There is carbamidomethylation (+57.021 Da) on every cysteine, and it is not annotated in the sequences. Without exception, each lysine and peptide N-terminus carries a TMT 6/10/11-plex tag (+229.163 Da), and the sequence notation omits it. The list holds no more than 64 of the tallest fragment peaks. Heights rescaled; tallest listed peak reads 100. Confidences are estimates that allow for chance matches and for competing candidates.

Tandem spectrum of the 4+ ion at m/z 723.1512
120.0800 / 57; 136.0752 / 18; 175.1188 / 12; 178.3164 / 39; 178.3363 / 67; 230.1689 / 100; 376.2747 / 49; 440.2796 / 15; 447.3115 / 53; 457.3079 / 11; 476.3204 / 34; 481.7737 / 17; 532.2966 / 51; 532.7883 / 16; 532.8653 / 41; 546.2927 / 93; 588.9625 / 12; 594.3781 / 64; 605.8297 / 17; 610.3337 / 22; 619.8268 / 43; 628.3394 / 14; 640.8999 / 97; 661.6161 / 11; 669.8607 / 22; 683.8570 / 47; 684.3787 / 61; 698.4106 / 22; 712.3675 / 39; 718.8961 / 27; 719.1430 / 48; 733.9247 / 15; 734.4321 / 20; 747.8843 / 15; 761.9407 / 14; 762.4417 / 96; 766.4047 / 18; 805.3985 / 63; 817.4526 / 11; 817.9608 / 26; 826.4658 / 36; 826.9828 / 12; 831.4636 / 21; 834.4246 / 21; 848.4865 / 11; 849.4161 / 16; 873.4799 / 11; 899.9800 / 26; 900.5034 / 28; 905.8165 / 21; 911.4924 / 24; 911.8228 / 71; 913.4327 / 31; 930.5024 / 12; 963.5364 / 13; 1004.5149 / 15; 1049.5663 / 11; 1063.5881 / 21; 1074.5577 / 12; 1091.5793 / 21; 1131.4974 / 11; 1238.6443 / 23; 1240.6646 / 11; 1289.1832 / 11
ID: ARPFFNEFQGADSEIKFAK
Estimated probability: 0.99
Other possibilities: -
Mods: only the fixed ones
Formula: C126[13C]12H208N29[15N]3O35
Calculated monoisotopic mass: 2888.5793 Da
Intensity explained: 64%
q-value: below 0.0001
Taxon: Homo sapiens
Neutral mass: 2888.576 Da
Order not shown by the fragments: A1-R2, P3-F5, S13-E14
Explained peaks:
120.0800	imm(F)
230.1689	whole tag
376.2747	y_1
440.2796	b_2-NH3
447.3115	y_2
457.3079	b_2
476.3204	y_4(2+)
481.7737	b_6(2+)
532.8653	y_5(2+)
546.2927	b_7(2+)
594.3781	y_3
619.8268	b_8(2+)
640.8999	y_7(2+)
683.8570	b_9(2+)
698.4106	y_8(2+)
712.3675	b_10(2+)
718.8961	precursor-NH3(4+)
719.1430	precursor-NH3(4+) iso1
733.9247	y_9(2+)
734.4321	y_9(2+) iso1
747.8843	b_11(2+)
762.4417	y_10(2+)
805.3985	b_12(2+)
817.9608	y_11-NH3(2+)
826.4658	y_11(2+)
831.4636	b_5-NH3
848.4865	b_5
913.4327	b_14(2+)
1063.5881	a_7
1074.5577	b_7-NH3
1091.5793	b_7
1238.6443	b_8

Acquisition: The origin of the sample is Homo sapiens. Protease: trypsin. The fragmentation method was HCD, and the measurements were made on Orbitrap Fusion Lumos.